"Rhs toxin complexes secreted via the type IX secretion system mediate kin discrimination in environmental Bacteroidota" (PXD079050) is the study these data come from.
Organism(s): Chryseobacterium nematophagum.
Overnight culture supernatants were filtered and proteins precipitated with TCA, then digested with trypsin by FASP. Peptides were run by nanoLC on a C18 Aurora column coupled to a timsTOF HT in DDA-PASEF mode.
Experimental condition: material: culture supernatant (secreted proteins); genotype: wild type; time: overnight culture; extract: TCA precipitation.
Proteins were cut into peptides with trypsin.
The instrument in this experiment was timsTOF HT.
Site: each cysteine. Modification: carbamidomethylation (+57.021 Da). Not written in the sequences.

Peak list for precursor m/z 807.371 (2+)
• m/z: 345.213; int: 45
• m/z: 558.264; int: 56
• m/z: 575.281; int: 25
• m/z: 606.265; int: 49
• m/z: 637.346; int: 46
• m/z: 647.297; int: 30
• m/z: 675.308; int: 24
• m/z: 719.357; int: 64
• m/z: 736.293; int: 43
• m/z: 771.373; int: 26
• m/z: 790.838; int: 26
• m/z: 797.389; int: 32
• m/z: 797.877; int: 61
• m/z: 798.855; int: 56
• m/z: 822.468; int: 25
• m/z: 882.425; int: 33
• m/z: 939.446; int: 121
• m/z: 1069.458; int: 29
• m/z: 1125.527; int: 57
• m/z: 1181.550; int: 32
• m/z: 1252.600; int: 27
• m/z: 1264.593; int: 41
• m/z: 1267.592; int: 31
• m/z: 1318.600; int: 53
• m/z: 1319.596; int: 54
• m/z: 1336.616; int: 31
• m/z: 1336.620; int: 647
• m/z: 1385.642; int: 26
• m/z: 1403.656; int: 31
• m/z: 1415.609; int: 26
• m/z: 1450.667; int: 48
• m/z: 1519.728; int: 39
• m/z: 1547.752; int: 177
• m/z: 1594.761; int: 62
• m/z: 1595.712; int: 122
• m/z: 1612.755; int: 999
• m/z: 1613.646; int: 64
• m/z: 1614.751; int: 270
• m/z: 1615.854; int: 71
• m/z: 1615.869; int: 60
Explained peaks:
719.357: y7
882.425: y8 +Y
939.446: y9 +G
1125.527: y10 +W
1336.616: y12 +PN
1450.667: y13 +N
1319.596: y12-NH3
798.855: precursor-NH3++
Assignment: YNPNWGYLTDADGK 0.99
Formula: C73H100N18O24; Matched intensity: 12%; Cleavages seen: 6 of 13; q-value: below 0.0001; Measured neutral mass: 1612.727 Da; Order taken from the database: P3-N4, L8-K14